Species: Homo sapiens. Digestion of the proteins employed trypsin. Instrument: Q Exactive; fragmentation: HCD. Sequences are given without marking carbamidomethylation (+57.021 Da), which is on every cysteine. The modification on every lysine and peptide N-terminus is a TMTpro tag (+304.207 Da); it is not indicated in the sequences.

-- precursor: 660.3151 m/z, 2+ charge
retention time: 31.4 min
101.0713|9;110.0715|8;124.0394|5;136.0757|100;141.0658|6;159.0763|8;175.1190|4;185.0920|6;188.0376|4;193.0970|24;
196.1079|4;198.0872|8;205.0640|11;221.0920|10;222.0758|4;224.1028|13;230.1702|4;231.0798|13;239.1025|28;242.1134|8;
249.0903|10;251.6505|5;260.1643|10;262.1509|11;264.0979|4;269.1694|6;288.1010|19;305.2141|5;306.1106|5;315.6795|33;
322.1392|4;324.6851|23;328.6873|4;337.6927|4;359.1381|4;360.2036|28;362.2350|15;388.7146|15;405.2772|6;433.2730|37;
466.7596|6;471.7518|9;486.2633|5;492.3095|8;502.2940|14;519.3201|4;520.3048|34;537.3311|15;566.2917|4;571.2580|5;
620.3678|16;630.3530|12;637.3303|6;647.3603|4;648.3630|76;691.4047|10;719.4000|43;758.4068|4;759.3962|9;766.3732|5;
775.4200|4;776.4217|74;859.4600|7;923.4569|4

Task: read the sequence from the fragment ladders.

The precursor m/z of 660.3151 at charge 2+ translates to a neutral mass of 1318.616 Da.

We read the b series from the N-terminus, starting from a proton (1.007):
b1 362.2350: +361.2277 = G with the terminal +304.21
b2 433.2730: +71.0380 = A
b3 520.3048: +87.0318 = S
b4 648.3630: +128.0582 = Q
b5 719.4000: +71.0370 = A
b6 776.4217: +57.0217 = G
b7 923.4569: +147.0352 = M(+15.99)
From the last b ion to the whole peptide (MH+ - H2O): 378.16 = an open gap

Partial sequence: GASQAGM(+15.99)<gap 378.16>.

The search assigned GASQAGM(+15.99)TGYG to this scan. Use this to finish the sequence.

TGYG accounts for the 378.16 gap (calc. 378.154).
The peptide's calculated mass is 1318.615 Da.

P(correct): 99%
Fragment annotation:
y2: 239.10
b1: 362.24
b2: 433.27
b3: 520.30
b4: 648.36
b5: 719.40
b6: 776.42
b7: 923.46
y2-18: 221.09
b3-18: 502.29
b4-18: 630.35
b6-18: 758.41
b6-17: 759.40
b7-64: 859.46
a2: 405.28
a3: 492.31
a4: 620.37
a5: 691.40
internal AS-18: 141.07
internal AS: 159.08
internal GM(+15.99): 205.06
internal M(+15.99)T-18: 231.08
internal M(+15.99)T: 249.09
internal GM(+15.99)T-18: 288.10
internal GM(+15.99)T: 306.11
internal TGY: 322.14
immonium Q: 101.07
immonium Y: 136.08
tag ion: 305.21